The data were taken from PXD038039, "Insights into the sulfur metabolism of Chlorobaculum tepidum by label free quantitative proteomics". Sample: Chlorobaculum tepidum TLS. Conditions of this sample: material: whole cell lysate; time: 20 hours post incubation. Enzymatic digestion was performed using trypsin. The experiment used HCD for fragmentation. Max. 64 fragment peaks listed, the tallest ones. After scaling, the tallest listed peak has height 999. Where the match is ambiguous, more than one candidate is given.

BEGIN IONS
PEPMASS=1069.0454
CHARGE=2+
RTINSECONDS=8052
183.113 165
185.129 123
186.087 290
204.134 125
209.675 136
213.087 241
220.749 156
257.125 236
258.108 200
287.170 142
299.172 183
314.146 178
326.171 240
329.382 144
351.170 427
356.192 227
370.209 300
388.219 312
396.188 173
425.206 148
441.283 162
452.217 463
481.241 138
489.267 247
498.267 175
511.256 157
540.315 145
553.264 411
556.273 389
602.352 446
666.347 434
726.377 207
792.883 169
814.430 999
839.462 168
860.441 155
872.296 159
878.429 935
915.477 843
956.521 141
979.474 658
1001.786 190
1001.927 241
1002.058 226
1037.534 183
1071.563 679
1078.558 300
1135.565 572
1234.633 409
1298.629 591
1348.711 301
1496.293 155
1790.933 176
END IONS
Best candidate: VALGGAQELYGVTPDLTTM(ox)GK - 99%
Modified residues: oxidation on M19
Calculated mass: 2136.0773 Da
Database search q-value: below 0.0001
Source protein: Glutamate-1-semialdehyde 2,1-aminomutase (hemL, Q8KAQ7)
Species: Chlorobaculum tepidum
Order not fixed by the main ion series: V1-E8, G11-V12, P14-D15, G20-K21
Assigned peaks: 814.430 y8-CH4SO; 878.429 y8; 915.477 y9-CH4SO; 1071.563 y11-CH4SO; 979.474 y9; 1298.629 y12; 1135.565 y11; 452.217 y4; 602.352 y6-CH4SO; 666.347 y6; 351.170 y3; 553.264 y5; 1234.633 y12-CH4SO; 388.219 y4-CH4SO; 186.087 internal GGA; 489.267 y5-CH4SO; 326.171 internal PDL; 257.125 internal GAQ; 726.377 b8; 299.172 internal ALGG; 314.146 internal GGAQ; 839.462 b9; 287.170 y3-CH4SO; 204.134 y2